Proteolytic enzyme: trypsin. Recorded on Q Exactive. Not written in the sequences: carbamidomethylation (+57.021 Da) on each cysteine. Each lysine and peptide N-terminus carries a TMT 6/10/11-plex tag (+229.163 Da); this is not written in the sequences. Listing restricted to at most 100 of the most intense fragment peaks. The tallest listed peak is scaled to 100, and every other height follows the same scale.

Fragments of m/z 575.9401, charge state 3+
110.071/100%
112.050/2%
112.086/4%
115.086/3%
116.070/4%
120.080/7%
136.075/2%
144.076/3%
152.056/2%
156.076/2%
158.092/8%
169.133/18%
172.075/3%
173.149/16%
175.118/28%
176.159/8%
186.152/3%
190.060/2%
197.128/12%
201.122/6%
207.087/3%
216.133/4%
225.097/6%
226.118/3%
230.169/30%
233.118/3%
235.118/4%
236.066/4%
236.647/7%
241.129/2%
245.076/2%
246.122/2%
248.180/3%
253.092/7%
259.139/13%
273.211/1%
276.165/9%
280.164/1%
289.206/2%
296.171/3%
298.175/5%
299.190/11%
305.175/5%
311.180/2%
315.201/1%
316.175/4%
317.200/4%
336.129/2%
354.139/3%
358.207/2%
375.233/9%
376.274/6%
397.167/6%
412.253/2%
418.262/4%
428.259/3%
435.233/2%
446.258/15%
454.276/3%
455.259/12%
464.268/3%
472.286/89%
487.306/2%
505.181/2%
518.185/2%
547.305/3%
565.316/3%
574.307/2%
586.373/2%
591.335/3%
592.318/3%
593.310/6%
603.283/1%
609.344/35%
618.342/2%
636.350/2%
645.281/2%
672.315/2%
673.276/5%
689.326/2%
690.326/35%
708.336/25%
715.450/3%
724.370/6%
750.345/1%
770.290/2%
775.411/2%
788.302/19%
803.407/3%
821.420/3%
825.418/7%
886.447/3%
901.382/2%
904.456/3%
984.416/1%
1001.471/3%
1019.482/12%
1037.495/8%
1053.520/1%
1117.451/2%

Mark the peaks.
| m/z | ion |
|---|---|
| 110.071 | H immonium |
| 472.286 | y4 |
| 690.326 | b4-H3PO4 |
| 609.344 | y5 |
| 230.169 | whole tag |
| 175.118 | y1 |
| 788.302 | b4 |
| 169.133 | int PV-CO |
| 446.258 | b2-H3PO4 |
| 259.139 | y2-NH3 |
| 1019.482 | b7-H3PO4 |
| 197.128 | int PV |
| 455.259 | y4-NH3 |
| 276.165 | y2 |
| 375.233 | y3 |
| 158.092 | y1-NH3 |
| 120.080 | F immonium |
| 253.092 | int DH |
| 236.647 | y4++ |
| 825.418 | y7 |
| 397.167 | b1 |
| 201.122 | int VT |
| 225.097 | int DH-CO |
| 724.370 | y6 |
| 673.276 | b3 |
| 298.175 | int PVT |
| 305.175 | y5++ |
| 235.118 | int HP |
| 112.086 | R-NH3 immonium |
| 296.171 | y5-H2O++ |
| 803.407 | b5-H3PO4 |
| 354.139 | int TDH |
| 591.335 | y5-H2O |
| 592.318 | y5-NH3 |
| 454.276 | y4-H2O |
| 904.456 | b6-H3PO4 |
| 336.129 | int TDH-H2O |
| 770.290 | b4-H2O |
| 1117.451 | b7 |
| 358.207 | y3-NH3 |
| 901.382 | b5 |
| 435.233 | int HPVT |
| 245.076 | int ED |
| 645.281 | a3 |
| 1053.520 | y9 |
| 984.416 | b6-H2O |
| 280.164 | int PVT-H2O |

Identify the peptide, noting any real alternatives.
S(+79.97)FEDLTDHPVTR
Chance of being right: 0.99
Close rivals: none

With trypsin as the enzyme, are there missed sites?
No, none.